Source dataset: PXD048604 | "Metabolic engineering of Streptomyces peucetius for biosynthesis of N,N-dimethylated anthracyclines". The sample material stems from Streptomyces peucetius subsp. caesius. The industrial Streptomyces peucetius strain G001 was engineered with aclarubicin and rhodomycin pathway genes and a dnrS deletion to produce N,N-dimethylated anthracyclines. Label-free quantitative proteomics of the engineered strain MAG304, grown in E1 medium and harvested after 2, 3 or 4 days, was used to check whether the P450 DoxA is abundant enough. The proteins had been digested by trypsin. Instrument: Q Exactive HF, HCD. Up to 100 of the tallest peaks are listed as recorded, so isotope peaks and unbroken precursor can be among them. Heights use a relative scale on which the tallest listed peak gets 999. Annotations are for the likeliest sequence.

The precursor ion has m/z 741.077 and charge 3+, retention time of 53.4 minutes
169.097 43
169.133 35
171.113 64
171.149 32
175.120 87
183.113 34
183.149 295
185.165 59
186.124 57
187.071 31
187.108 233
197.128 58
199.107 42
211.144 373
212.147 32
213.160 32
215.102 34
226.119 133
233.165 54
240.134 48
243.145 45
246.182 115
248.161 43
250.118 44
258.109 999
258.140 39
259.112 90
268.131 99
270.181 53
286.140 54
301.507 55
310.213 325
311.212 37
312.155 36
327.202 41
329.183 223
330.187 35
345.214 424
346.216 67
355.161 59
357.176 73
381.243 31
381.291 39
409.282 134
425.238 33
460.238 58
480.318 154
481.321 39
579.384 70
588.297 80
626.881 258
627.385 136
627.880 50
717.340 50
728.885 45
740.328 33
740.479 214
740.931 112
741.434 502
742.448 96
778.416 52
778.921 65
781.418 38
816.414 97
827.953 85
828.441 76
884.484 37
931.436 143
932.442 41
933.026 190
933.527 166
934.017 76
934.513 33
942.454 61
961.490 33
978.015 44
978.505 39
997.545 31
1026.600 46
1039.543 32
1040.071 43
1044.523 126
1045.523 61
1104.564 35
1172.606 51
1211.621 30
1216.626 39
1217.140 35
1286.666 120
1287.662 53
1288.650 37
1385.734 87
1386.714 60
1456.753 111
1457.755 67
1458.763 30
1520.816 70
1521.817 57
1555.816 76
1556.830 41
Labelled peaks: y2 (248.16), y3 (345.21), y4 (460.24), y6 (588.30), y7 (717.34), y8 (816.41), y9 (931.44), y10 (1044.52), y11 (1172.61), y12 (1286.67), y13 (1385.73), y14 (1456.75), y14++ (728.89), y15 (1555.82), y15++ (778.42), y16++ (827.95), y17++ (884.48), y18++ (933.03), y20++ (1040.07), b3 (258.11), b4 (357.18), y3-H2O (327.20), y6-NH3++ (286.14), b20-H2O++ (978.51), a4 (329.18), internal VVA (270.18), internal VPI (310.21), internal DVP (312.16), internal VPIV (409.28), internal DVPI (425.24), internal PIVVA (480.32), internal PIVVAV (579.38), b3 isotope (259.11), a4 isotope (330.19), y3 isotope (346.22), internal PIVVA isotope (481.32), y15++ isotope (778.92), y9 isotope (932.44), y18++ isotope (933.53), y10 isotope (1045.52), y12 isotope (1287.66), y14 isotope (1457.76), y14 2nd isotope (1458.76), y15 isotope (1556.83)
Match: AADVPIVVAVNKIDVEGADPTK
Reliability: 99%
Modified residues: none | Matched intensity: 52% | Measured neutral mass: 2220.209 Da